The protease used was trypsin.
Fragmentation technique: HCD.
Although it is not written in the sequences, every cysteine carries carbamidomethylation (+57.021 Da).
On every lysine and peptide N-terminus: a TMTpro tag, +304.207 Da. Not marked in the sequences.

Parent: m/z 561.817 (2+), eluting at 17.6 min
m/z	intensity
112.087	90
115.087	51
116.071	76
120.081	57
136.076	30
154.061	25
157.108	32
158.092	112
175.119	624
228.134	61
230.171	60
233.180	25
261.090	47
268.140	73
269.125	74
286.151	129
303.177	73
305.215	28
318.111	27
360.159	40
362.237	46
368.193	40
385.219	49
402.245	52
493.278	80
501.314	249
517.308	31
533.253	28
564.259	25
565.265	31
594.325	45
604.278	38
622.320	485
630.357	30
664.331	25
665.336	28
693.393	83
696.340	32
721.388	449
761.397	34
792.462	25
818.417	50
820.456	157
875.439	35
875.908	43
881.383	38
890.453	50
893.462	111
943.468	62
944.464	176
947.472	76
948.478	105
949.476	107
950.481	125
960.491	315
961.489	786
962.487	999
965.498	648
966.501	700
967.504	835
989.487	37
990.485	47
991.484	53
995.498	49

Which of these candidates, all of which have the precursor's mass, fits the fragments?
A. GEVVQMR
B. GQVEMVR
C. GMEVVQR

Result: C, GMEVVQR.

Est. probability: 99%
Fragment annotation: {"175.119": "y1", "622.320": "b3", "721.388": "b4", "501.314": "y4", "820.456": "b5", "286.151": "y2-17", "158.092": "y1-17", "112.087": "Imm-R-17", "693.393": "a4", "493.278": "b2", "303.177": "y2", "402.245": "y3", "385.219": "y3-17", "362.237": "b1", "594.325": "a3", "360.159": "internal-MEV", "761.397": "y6", "157.108": "y1-18", "630.357": "y5", "305.215": "intact tag", "792.462": "a5"}